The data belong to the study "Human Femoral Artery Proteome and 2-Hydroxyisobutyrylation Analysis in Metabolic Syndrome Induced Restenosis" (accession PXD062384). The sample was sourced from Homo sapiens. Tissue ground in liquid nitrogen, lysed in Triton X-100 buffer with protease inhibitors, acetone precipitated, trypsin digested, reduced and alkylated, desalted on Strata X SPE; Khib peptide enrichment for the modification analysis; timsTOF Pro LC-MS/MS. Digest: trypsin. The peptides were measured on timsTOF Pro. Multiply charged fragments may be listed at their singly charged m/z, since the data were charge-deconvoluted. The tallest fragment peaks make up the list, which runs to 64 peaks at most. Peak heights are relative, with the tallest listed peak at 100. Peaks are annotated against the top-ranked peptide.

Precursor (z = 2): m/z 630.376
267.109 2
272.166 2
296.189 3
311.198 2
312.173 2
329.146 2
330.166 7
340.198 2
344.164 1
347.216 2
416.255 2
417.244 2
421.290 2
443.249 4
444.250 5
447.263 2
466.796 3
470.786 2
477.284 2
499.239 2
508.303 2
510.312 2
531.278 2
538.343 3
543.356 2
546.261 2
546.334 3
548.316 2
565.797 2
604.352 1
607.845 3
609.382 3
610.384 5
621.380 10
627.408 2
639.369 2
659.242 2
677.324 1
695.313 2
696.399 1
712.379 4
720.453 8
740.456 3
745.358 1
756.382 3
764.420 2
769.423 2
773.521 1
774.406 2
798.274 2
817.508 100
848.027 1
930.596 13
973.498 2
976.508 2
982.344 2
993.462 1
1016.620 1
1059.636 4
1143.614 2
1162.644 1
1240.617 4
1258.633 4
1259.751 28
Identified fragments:
y4: 508.30
y5: 621.38
y5 2+: 311.20
y6: 720.45
y7: 817.51
y8: 930.60
y9: 1059.64
b3: 330.17
b4: 443.25
b6: 639.37
y5-NH3: 604.35
parent: 1259.75
Peptide: SLELPVLHVPR (0.99)
Modified residues: none; Bond coverage: 6 of 10; Precursor neutral mass: 1258.737 Da